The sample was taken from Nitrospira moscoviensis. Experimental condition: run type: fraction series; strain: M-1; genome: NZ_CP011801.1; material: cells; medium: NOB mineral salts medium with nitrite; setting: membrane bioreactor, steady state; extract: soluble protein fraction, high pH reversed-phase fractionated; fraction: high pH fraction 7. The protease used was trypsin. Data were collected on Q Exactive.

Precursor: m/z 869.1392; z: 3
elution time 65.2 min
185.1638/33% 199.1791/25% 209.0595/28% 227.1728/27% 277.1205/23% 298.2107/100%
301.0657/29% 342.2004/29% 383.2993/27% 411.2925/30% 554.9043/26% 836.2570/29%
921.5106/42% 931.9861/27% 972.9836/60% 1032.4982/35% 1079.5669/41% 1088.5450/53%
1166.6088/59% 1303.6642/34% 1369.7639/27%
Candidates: {"IIALLHPVSAEASHSSAYVTAQAIR": "90%"}
Mods: none
Elemental formula: C116H189N33O35
Monoisotopic mass: 2604.4024 Da
Bond coverage: 8 of 24
Taxon: Nitrospira moscoviensis
Precursor neutral mass: 2604.396 Da
Assigned peaks:
- y8, 921.5106
- y10 +SA, 1079.5669
- y11 +S, 1166.6088
- y12 +H, 1303.6642
- y19^2+, 972.9836
- b2 +II, 227.1728
- b3 +A, 298.2107
- b4 +L, 411.2925
- y20-H2O^2+, 1032.4982
- a2, 199.1791
- a4, 383.2993